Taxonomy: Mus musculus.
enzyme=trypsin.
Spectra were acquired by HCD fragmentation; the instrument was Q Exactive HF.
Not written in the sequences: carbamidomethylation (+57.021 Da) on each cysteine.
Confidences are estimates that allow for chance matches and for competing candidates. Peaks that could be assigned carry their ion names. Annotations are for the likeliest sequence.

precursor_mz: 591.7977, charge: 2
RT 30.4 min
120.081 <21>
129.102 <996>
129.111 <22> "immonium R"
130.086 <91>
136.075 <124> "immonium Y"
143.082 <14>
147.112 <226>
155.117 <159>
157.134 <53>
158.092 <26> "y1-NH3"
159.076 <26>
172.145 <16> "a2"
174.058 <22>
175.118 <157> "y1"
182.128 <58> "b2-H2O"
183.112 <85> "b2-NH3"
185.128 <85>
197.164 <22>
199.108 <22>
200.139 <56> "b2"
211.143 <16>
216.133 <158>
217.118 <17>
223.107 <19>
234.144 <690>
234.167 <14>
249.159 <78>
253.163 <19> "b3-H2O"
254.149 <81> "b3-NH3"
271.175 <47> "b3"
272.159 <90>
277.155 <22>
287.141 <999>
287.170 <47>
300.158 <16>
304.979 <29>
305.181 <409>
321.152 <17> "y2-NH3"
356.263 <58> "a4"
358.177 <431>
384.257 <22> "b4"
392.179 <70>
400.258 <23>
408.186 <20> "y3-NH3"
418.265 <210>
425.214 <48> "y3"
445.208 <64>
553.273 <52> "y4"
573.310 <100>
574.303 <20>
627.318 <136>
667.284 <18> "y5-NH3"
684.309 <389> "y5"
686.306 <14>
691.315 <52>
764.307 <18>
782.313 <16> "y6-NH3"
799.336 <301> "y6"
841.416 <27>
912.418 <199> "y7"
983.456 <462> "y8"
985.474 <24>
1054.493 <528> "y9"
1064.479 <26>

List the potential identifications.
  KAALDMQSYR (0.99)

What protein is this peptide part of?
Protein Smaug homolog 2 (Samd4b, Q80XS6), residues 530 to 539.

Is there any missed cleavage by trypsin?
1; cleavage was missed after K1.

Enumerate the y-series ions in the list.
y1, y3, y4, y5, y6, y7, y8 and y9.